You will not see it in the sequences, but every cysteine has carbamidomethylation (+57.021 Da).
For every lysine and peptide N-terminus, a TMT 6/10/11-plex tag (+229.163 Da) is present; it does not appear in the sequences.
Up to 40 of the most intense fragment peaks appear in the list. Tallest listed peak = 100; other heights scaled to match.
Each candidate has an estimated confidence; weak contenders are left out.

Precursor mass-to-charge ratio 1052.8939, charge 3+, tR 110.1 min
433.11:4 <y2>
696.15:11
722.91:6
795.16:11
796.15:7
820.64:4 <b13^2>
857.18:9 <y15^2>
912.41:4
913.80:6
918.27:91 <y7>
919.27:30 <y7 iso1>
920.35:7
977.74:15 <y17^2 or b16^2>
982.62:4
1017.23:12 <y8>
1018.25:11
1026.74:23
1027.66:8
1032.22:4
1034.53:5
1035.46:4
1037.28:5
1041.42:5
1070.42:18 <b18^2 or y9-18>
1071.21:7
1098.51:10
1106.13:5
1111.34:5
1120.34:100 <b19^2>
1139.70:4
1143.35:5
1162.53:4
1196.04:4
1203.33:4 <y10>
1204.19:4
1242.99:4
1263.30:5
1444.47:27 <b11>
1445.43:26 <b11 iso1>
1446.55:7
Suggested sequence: EQGSSLQNEEIPVSLIDAVPTSAEGK - 90%
Formula: C130[13C]8H228N32[15N]2O49 | Mass error: -0.2 ppm | Share of listed intensity explained: 65% | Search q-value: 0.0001 | Observed mass: 3155.660 Da

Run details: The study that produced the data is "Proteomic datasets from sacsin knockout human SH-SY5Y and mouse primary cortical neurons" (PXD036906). The sample derives from Mus musculus. Enzymatic digestion was performed using trypsin. The peptide ions were fragmented by CID. MS2 resolution: low (0.5 m/z tolerance).